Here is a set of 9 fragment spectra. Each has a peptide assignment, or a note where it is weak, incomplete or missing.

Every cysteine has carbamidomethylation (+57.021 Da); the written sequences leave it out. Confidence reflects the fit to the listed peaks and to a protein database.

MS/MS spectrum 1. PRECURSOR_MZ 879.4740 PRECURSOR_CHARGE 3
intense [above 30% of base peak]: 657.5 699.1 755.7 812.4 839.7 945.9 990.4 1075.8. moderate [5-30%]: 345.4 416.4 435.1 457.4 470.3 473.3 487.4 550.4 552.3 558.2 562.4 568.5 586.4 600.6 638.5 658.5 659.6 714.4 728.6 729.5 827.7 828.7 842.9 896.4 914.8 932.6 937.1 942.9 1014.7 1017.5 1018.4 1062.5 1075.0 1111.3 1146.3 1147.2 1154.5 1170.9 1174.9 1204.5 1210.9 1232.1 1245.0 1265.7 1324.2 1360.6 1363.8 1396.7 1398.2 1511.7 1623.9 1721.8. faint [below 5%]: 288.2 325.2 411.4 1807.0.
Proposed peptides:
#1 QQEAAQDSPLEQALLVSVAGIAAGLR at M+1: 0.98
Molecular formula: C113H191N33O39
Precursor neutral mass: 2635.400 Da (M+1 peak)
Annotation:
- 345.4: y3
- 416.4: y4
- 457.4: b4
- 470.3: y5-NH3
- 487.4: y5
- 600.6: y6
- 638.5: b6-H2O
- 657.5: y7
- 658.5: y7 isotope
- 699.1: b13++
- 728.6: y8
- 755.7: b14++
- 812.4: b15++
- 827.7: y9
- 828.7: y9 isotope
- 914.8: y10
- 945.9: b18-H2O++
- 990.4: b19++
- 1075.0: b21++
- 1146.3: b23++
- 1174.9: b24++
- 1396.7: b13

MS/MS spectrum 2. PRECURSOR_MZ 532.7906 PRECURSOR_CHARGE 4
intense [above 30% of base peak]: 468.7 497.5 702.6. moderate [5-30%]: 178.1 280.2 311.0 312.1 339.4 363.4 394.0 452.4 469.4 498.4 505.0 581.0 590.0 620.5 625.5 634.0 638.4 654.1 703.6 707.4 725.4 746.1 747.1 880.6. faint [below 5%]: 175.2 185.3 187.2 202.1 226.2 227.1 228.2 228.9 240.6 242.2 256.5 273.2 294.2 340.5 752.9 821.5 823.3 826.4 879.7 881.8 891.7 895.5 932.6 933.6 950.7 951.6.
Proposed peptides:
#1 PGAIISVSPGAIGGFGANHHLR: 0.99
Molecular formula: C95H150N30O26
Error: -0.2 ppm
Precursor neutral mass: 2127.133 Da
Annotation:
- 175.2: y1
- 226.2: b3
- 339.4: b4
- 363.4: b8++
- 452.4: b5
- 468.7: y14+++
- 497.5: y15+++
- 505.0: y9++
- 590.0: y11++
- 620.5: b7-H2O
- 625.5: y12++
- 638.4: b7
- 654.1: y13++ or b15-H2O++
- 702.6: y14++
- 707.4: b8-H2O
- 725.4: b8
- 746.1: y15++
- 950.7: b11

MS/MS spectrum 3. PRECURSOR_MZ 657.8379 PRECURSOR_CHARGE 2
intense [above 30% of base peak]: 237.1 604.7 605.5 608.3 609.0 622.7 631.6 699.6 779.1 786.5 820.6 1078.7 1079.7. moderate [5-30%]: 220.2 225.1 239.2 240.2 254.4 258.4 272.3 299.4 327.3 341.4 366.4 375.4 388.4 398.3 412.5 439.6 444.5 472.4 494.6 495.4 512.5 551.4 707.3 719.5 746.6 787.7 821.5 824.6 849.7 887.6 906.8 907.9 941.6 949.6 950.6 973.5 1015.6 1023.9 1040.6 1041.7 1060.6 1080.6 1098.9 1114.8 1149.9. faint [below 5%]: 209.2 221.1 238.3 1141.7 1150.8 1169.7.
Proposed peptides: no reliable match
Precursor neutral mass: 1313.661 Da

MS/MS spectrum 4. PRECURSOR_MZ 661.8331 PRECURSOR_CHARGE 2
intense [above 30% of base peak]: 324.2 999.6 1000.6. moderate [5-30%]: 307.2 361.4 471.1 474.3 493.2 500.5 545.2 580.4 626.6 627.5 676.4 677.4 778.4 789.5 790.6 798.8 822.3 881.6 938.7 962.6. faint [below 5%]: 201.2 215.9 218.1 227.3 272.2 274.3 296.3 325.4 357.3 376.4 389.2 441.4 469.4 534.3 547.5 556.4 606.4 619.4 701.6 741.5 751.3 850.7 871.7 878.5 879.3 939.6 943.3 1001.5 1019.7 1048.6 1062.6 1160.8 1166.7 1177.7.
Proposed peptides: unassigned
Precursor neutral mass: 1321.652 Da

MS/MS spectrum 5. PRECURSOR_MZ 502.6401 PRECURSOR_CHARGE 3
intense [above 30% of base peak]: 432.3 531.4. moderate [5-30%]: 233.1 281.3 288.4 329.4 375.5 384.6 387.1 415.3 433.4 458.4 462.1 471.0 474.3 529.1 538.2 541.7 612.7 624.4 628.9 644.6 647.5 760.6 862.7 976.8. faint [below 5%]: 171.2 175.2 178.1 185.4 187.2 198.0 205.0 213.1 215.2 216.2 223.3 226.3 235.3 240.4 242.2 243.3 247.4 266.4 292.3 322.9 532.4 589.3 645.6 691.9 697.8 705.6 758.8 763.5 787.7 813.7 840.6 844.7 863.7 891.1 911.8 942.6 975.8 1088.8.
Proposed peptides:
#1 SK[Methyl]VYTVAVLVGSLR: 0.80
Precursor neutral mass: 1504.898 Da
Annotation:
- 175.2: y1
- 288.4: y2
- 329.4: b3
- 375.5: y3
- 415.3: y4-NH3
- 432.3: y4
- 433.4: y4 isotope
- 529.1: b10-H2O++
- 531.4: y5
- 532.4: y5 isotope
- 538.2: b10++
- 644.6: y6
- 645.6: y6 isotope
- 763.5: b7
- 844.7: b8-H2O
- 862.7: b8
- 863.7: b8 isotope
- 975.8: b9

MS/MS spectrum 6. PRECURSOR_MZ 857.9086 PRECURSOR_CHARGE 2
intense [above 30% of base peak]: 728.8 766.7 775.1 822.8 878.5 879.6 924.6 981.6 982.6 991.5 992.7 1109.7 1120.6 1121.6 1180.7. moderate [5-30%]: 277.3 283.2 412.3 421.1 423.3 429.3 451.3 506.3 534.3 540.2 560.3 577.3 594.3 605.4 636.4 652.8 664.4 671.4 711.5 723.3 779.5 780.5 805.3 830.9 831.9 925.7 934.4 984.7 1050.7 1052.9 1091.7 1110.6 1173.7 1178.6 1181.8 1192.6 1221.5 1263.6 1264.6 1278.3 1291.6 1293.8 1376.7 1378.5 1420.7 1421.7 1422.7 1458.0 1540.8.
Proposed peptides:
#1 AWYLAQGGSEAELYR at M+1: 0.80
#2 AWYLAQ[Deamidated]GGSEAELYR: 0.10
Precursor neutral mass: 1713.803 Da (M+1 peak)
Annotation for the first candidate:
- 421.1: b3
- 451.3: y3
- 506.3: a4
- 534.3: b4
- 605.4: b5
- 728.8: y13++
- 780.5: y6
- 924.6: y8
- 925.7: y8 isotope
- 981.6: y9
- 982.6: y9 isotope
- 1091.7: y10-H2O
- 1109.7: y10
- 1110.6: y10 isotope
- 1180.7: y11
- 1181.8: y11 isotope
- 1263.6: b12
- 1264.6: b12 isotope
- 1293.8: y12
- 1376.7: b13

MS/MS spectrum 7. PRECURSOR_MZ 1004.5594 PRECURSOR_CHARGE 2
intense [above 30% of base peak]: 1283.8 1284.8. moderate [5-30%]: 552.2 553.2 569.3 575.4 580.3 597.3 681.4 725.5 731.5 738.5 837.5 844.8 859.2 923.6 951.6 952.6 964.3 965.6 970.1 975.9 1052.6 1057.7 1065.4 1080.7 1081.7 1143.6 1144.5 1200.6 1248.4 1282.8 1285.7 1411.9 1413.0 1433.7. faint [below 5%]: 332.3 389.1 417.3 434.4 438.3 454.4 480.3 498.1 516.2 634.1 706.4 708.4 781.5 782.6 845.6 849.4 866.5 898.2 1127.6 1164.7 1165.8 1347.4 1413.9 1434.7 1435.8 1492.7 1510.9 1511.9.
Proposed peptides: not identified
Precursor neutral mass: 2007.104 Da

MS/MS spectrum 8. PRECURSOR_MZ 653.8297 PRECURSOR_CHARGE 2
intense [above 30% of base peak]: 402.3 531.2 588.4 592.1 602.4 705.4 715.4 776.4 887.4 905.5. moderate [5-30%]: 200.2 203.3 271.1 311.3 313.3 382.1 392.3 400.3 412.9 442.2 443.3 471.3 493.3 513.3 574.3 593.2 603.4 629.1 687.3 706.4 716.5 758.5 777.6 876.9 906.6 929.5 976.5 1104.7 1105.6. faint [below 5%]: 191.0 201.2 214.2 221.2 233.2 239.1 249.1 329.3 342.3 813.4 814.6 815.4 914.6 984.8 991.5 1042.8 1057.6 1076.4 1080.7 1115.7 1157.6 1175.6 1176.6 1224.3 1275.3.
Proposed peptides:
#1 TFEDVLAEAQAL: 0.99
Molecular formula: C58H91N13O21
Error: -0.3 ppm
Precursor neutral mass: 1305.645 Da
Annotation:
- 203.3: y2
- 221.2: a2
- 249.1: b2
- 313.3: y3-H2O
- 402.3: y4
- 493.3: b4
- 513.3: y5-H2O
- 531.2: y5
- 574.3: b5-H2O
- 592.1: b5
- 593.2: b5 isotope
- 602.4: y6
- 603.4: y6 isotope
- 687.3: b6-H2O
- 705.4: b6
- 706.4: b6 isotope
- 715.4: y7
- 716.5: y7 isotope
- 758.5: b7-H2O
- 776.4: b7
- 887.4: b8-H2O
- 905.5: b8
- 906.6: b8 isotope
- 929.5: y9
- 976.5: b9
- 1104.7: b10
- 1105.6: b10 isotope
- 1157.6: b11-H2O
- 1175.6: b11
- 1176.6: b11 isotope

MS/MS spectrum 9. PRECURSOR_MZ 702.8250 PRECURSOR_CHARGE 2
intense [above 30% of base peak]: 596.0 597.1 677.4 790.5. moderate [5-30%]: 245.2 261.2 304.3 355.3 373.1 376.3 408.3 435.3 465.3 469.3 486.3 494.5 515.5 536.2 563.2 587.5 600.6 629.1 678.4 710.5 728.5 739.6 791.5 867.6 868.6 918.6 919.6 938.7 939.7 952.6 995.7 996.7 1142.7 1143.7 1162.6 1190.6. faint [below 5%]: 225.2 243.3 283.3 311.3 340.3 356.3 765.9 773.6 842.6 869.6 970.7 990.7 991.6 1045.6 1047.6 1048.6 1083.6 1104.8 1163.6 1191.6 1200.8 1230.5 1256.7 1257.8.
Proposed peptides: no reliable match
Precursor neutral mass: 1403.635 Da

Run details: For digestion, trypsin was used. The instrument in this experiment was LTQ Orbitrap Velos. Fragment tolerance: 0.5 m/z.